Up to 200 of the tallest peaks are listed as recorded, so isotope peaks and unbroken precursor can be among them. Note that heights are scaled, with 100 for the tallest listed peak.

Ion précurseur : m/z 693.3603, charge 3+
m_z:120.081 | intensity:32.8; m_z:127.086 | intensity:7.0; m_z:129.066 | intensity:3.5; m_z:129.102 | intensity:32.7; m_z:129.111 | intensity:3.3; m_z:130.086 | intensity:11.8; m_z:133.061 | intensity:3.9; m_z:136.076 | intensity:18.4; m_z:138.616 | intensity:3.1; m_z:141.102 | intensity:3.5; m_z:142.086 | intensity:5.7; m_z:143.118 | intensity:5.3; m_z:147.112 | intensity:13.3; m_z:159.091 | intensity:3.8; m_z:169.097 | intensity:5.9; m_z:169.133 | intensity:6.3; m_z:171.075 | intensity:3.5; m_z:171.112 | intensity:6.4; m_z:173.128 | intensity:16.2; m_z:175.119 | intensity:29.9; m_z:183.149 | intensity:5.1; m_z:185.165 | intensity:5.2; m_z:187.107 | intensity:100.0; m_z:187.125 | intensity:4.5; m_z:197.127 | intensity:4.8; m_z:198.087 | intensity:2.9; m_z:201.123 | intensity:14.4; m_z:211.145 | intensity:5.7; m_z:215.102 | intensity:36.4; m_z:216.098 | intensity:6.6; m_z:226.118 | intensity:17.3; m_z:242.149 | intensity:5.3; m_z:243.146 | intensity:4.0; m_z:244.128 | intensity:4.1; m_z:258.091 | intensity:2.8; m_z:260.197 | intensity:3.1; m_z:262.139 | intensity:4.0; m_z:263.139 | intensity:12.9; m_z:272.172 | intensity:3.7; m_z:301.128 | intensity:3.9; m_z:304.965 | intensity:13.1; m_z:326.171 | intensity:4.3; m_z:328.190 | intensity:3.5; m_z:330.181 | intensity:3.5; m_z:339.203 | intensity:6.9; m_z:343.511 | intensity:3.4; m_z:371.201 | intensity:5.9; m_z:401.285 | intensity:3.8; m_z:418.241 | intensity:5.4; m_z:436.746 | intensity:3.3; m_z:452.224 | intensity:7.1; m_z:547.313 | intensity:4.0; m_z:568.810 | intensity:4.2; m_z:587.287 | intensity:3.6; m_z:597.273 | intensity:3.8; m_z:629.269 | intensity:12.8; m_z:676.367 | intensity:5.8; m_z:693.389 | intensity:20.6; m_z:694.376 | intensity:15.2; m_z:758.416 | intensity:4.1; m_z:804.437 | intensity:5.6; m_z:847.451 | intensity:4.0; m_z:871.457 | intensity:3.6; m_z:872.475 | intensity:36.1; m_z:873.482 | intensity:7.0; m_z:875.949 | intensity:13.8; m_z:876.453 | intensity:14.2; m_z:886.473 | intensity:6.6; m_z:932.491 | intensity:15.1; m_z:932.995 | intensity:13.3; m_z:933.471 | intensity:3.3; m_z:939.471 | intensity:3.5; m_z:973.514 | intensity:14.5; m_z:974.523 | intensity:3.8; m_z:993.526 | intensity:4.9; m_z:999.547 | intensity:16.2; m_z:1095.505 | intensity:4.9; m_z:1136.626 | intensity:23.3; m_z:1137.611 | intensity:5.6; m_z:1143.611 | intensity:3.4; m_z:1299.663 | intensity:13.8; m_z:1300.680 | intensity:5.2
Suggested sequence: DVLGSGIHYHLQNNELLR, 99%
Modifications: none; Chemical formula: C91H144N28O28; Intensity explained: 45%; Bond coverage: 10 of 17; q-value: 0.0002; Protein: Interferon-related developmental regulator 2 (Ifrd2, Q9D8U0); Protein positions: 372-389; Taxon: Mus musculus; Observed mass: 2077.059 Da
Assignments:
129.111,imm R
136.076,imm Y
143.118,internal LG-28
171.112,internal LG
175.119,y1
187.107,a2
215.102,b2
242.149,internal LQ
301.128,internal HY
328.190,b3
371.201,y6-17(2+)
401.285,y3
568.810,y9(2+)
758.416,y6
847.451,y14(2+)
875.949,y15(2+)
876.453,y15(2+) isotope
886.473,y7
932.491,y16(2+)
932.995,y16(2+) isotope
973.514,y17-17(2+)
999.547,y8
1136.626,y9
1299.663,y10

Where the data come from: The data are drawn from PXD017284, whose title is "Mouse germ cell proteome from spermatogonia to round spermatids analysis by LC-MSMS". The material is from Mus musculus. The protease here was trypsin. Instrument: Q Exactive HF (fragmentation by HCD).